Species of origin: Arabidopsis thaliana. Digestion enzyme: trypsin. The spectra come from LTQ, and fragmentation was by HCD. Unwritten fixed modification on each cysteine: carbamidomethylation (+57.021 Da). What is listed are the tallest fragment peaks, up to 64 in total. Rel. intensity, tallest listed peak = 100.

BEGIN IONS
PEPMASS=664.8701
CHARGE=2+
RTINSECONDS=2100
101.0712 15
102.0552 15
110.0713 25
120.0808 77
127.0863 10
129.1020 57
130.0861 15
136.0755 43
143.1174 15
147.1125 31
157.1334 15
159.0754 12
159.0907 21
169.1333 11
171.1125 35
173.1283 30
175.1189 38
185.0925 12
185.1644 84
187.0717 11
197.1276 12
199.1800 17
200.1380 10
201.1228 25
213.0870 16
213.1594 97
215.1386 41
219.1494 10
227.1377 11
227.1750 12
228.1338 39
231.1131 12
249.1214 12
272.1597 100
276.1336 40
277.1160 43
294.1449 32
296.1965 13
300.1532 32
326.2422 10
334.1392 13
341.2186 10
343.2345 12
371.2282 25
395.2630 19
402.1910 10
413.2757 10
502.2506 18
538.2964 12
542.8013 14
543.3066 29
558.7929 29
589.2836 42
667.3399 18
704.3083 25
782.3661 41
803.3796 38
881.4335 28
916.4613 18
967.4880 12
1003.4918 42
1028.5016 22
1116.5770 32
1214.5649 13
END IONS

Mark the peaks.
| m/z | ion |
|---|---|
| 175.1189 | y1 +R |
| 589.2836 | y4 +HYN |
| 704.3083 | y5 +D |
| 803.3796 | y6 +V |
| 402.1910 | y6++ |
| 916.4613 | y7 +I |
| 1003.4918 | y8 +S |
| 502.2506 | y8++ |
| 1116.5770 | y9 +L |
| 558.7929 | y9++ |
| 213.1594 | b2 +VL |
| 326.2422 | b3 +L |
| 413.2757 | b4 +S |
| 395.2630 | b4-H2O |
| 185.1644 | a2 |
| 110.0713 | imm H |
| 136.0755 | imm Y |

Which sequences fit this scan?
VLLSIVDHYNR, 0.99

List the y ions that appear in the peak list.
y1, y4, y5, y6, y7, y8 and y9.

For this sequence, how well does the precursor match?
Computed m/z 664.8697, giving +0.6 ppm error.